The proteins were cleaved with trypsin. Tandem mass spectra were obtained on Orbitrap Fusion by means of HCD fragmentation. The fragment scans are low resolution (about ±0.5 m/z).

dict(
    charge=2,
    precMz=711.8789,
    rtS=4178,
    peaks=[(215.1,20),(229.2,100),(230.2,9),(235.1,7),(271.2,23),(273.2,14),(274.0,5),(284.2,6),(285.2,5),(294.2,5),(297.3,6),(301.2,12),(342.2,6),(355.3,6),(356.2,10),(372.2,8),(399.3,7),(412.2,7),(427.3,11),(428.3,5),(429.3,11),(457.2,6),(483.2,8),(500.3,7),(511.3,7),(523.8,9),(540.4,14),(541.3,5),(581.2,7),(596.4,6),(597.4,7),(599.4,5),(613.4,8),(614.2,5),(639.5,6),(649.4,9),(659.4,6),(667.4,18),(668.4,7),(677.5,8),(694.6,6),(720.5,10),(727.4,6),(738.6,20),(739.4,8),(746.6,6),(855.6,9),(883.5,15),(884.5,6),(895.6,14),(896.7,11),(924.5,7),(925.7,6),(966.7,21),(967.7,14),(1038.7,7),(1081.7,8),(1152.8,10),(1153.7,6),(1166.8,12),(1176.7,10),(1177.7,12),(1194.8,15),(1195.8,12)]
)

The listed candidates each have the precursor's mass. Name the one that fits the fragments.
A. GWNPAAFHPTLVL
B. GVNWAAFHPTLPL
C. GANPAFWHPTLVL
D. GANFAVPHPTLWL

Selected: B, GVNWAAFHPTLPL.

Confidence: confident
Matched peaks: y2 at 229.2, y3 at 342.2, y5 at 540.4, y6 at 677.5, y8 at 895.6, y9 at 966.7, y10 at 1152.8, b3 at 271.2, b4 at 457.2, b6 at 599.4, b7 at 746.6, b8 at 883.5, b10 at 1081.7, b11 at 1194.8, y6-H2O at 659.4, b5-NH3 at 511.3, b11-H2O at 1176.7, b11-NH3 at 1177.7, a4 at 429.3, a5 at 500.3, y5 isotope at 541.3, b8 isotope at 884.5, y9 isotope at 967.7, y10 isotope at 1153.7, b11 isotope at 1195.8